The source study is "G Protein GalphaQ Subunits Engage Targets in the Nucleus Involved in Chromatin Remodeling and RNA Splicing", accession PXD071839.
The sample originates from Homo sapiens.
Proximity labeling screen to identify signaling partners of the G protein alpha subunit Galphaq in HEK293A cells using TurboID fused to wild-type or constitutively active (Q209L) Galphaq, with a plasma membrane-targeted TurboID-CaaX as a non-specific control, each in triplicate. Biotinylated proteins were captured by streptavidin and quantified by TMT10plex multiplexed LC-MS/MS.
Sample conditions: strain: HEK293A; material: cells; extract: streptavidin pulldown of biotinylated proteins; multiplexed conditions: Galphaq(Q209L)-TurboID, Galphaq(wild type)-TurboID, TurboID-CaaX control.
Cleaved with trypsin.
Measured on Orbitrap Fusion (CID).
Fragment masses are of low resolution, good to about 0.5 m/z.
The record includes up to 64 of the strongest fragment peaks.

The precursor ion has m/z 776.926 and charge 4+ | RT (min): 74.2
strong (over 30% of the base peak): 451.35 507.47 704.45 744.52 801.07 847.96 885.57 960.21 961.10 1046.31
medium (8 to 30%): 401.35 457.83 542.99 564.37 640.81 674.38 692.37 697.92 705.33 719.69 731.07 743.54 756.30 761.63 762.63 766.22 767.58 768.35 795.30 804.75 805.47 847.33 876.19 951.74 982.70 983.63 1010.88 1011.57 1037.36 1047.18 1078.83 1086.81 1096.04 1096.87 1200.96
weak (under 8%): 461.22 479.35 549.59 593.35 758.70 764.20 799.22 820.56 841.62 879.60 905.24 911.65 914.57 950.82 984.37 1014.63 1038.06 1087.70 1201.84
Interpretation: [TMTpro]-SSPQPLVATPSQHHQQQQQQIK[TMTpro] at M+1
ID confidence: unlikely, 30%
Runners-up: [TMTpro]-SSPQPLVATPSQHHQQQ[Deamidated]QQQIK[TMTpro] (unlikely, 15%); [TMTpro]-SSPQPLVATPSQHHQQQQ[Deamidated]QQIK[TMTpro] (unlikely, 10%); [TMTpro]-SSPQPLVATPSQHHQ[Deamidated]QQQQQIK[TMTpro] (unlikely, 10%); something unlisted (unlikely, 35%)
Assignments, taking the likeliest candidate: y1 at 451.35, b2-H2O at 461.22, b2 at 479.35, b7^2+ at 507.47, y2 at 564.37, y3-H2O or y14^3+ at 674.38, y3 at 692.37, y15^3+ at 697.92, b4 at 704.45, b4 13C at 705.33, b17^3+ at 719.69, y18^3+ at 801.07, y4 at 820.56, b21^3+ at 885.57, y12^2+ at 911.65, b6 at 914.57, y13^2+ at 960.21, y14^2+ at 1010.88, b16^2+ at 1014.63, y15^2+ at 1046.31, b17^2+ at 1078.83, y16^2+ at 1096.04, y18^2+ at 1200.96